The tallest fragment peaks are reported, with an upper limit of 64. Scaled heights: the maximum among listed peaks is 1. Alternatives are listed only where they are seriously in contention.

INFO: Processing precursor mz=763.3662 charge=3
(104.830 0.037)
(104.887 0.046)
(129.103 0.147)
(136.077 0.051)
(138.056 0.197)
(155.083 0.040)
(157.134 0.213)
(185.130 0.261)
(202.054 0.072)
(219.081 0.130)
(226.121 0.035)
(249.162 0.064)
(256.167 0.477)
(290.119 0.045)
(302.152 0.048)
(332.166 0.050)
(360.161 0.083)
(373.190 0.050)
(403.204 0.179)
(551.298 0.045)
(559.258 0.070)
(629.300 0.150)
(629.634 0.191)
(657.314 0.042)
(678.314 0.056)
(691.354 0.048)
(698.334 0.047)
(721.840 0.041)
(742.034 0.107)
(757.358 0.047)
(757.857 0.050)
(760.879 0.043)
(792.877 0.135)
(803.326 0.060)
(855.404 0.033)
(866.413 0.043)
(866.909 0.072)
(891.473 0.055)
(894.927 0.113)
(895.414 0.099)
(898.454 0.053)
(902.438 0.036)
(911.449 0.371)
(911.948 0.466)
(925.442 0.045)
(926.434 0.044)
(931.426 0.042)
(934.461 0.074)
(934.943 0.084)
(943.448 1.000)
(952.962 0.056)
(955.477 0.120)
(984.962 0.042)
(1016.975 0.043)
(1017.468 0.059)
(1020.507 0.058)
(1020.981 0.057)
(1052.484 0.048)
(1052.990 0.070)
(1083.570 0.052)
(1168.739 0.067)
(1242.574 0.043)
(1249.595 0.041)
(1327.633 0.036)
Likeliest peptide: ALAM(+15.99)PGFAADEDKGTVM(+15.99)TGFAR
Conf.: 99%
Runners-up: none
Modified residues: oxidation on M4 and oxidation on M17
Chemical formula: C98H154N26O33S2
Theoretical neutral mass: 2287.0613 Da
Mass error: +6.8 ppm
Source protein: Hydroxylamine reductase (hcp, A0A4P6I3Q1)
Position in protein: 345-366
Measured neutral mass: 2287.077 Da
Order not fixed by the main ion series: A1-L2, E11-D12, T15-V16, T18-R22
Ion assignments: y5 (551.298) | y6 (698.334) | y8 (898.454) | y9 (955.477) | y10 (1083.570) | y12 (1327.633) | y13^2 (721.840) | y14^2 (757.358) | y15^2 (792.877) | y16^2 (866.413) | y17^2 (894.927) | y18^2 (943.448) | y19^2 (1016.975) | y19^3 (678.314) | y20^2 (1052.484) | b2 (185.130) | b3 (256.167) | b4 (403.204) | y9-CH4SO (891.473) | y15-CH4SO^2 (760.879) | y18-CH4SO^2 (911.449) | y18-NH3^2 (934.943) | y19-CH4SO^2 (984.962) | a2 (157.134) | precursor-CH4SO^3 (742.034) | internal PG (155.083) | internal AM(+15.99) (219.081) | internal PGF (302.152) | internal LAM(+15.99) (332.166) | internal PGFA (373.190) | internal PGFAAD (559.258) | y14^2 13C (757.857) | y16^2 13C (866.909) | y18-CH4SO^2 13C (911.948) | y19^2 13C (1017.468) | y20^2 13C (1052.990)

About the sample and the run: Sample conditions: material: cells; genotype: wild type; treatment: electron donor: methanol; dose: 20 mM; medium: sulfate basal medium with cobalt and vitamin B12; time: mid-exponential phase. Protein digestion was performed with trypsin. Setup: Orbitrap Exploris 480, HCD.